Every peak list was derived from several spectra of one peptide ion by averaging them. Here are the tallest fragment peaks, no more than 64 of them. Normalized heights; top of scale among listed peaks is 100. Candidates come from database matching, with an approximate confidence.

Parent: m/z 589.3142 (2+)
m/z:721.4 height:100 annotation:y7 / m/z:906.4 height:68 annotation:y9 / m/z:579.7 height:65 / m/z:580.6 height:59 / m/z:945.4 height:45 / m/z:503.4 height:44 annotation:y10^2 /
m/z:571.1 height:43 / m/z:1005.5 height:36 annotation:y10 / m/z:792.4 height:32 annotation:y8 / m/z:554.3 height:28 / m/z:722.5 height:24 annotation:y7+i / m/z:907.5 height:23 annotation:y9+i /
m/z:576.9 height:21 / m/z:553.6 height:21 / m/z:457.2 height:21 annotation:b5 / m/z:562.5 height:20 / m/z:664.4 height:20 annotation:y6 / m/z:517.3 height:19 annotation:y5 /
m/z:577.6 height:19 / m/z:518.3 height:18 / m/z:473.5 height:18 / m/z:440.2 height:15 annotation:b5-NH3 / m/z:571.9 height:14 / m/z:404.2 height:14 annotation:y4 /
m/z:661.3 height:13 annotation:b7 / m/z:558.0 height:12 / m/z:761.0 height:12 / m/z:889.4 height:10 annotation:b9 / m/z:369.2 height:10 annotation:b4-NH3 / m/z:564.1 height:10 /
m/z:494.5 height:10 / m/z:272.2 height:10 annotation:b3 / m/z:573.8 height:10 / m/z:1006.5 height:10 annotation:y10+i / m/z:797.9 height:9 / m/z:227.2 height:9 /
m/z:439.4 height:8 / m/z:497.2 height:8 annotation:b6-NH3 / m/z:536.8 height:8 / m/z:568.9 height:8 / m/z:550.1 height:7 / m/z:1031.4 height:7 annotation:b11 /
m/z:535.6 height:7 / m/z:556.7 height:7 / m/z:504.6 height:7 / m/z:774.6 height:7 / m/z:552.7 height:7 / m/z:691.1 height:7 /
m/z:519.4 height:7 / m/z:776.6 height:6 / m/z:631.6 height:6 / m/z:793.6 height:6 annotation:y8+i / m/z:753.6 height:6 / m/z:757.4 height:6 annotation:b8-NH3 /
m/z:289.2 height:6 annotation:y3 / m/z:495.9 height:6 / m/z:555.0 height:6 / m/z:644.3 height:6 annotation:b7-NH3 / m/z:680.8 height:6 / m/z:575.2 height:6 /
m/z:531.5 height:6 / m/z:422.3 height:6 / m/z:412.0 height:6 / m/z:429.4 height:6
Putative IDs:
* TAVNAGFIDAAK | confident, 99%
Mods: none | Intensity explained: 46% | Protein match: GID complex subunit 5 (gid5, O13986) | Location: 367-378 | Taxon: Schizosaccharomyces pombe

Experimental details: The sample originates from Schizosaccharomyces pombe. These are CID spectra. Low-resolution MS/MS; allow 0.5 m/z on fragment masses.